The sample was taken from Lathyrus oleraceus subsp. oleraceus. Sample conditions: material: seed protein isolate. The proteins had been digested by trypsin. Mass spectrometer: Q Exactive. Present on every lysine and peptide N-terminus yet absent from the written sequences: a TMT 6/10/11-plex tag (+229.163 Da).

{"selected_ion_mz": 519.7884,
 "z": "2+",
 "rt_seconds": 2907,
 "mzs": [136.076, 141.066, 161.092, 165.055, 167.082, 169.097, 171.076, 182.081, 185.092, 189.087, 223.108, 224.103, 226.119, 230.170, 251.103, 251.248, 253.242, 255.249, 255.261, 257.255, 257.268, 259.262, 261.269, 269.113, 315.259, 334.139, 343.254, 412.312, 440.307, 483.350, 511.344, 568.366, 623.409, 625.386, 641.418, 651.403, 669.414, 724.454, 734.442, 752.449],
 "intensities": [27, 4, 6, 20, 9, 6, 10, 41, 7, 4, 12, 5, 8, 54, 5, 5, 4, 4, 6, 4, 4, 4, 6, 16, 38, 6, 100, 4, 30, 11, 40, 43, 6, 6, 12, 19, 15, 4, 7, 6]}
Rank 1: IPAGTTSY
How sure: 50%
Runners-up: LPAGTTSY (prob. 50%)
Annotation (first sequence): 182.081 is y1 | 269.113 is y2 | 343.254 is b1 | 440.307 is b2 | 511.344 is b3 | 568.366 is b4 | 669.414 is b5 | 251.103 is y2-H2O | 651.403 is b5-H2O | 752.449 is b6-H2O | 315.259 is a1 | 412.312 is a2 | 483.350 is a3 | 641.418 is a5 | 161.092 is int(TS-CO) | 169.097 is int(PA) | 171.076 is int(TS-H2O) | 189.087 is int(TS) | 226.119 is int(PAG) | 136.076 is Imm-Y | 230.170 is whole tag